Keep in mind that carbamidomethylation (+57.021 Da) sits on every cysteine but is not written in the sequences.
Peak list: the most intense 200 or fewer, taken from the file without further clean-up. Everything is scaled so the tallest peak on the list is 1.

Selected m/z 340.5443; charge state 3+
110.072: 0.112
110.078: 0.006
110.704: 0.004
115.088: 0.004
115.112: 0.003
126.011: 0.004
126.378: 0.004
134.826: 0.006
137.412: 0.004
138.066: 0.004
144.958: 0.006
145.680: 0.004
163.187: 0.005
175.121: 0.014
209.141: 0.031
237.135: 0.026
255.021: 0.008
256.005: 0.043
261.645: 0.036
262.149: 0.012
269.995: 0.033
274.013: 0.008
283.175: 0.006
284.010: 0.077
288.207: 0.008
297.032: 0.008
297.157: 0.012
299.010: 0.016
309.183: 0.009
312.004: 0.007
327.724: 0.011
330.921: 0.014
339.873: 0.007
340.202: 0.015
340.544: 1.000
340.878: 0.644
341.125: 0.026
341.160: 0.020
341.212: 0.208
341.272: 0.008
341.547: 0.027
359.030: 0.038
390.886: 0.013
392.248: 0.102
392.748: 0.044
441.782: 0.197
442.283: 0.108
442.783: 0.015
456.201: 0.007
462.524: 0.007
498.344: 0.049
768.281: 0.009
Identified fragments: y1 +R at 175.121; y2 +L at 288.207; y4 +PI at 498.344; y5(2+) +R at 327.724; y6(2+) +E at 392.248; y7(2+) +V at 441.782; b2 +HV at 237.135; b4(2+) +ER at 261.645; a2 at 209.141; precursor(3+) at 340.544; Imm-H at 110.072; b4(2+) iso1 at 262.149; precursor(3+) iso1 at 340.878; precursor(3+) iso2 at 341.212; precursor(3+) iso3 at 341.547; y6(2+) iso1 at 392.748; y7(2+) iso1 at 442.283; y7(2+) iso2 at 442.783
Best match: HVERPILR
Confidence: 99%
PTMs: none
Mass error: +7.3 ppm
Share of listed intensity explained: 86%
Backbone bonds with an ion: 6 of 7
From protein: Aspartyl aminopeptidase (DNPEP, Q9ULA0)
Position in protein: 166-173
Measured neutral mass: 1018.611 Da

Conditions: The sample comes from Homo sapiens. Which fragmentation method? HCD.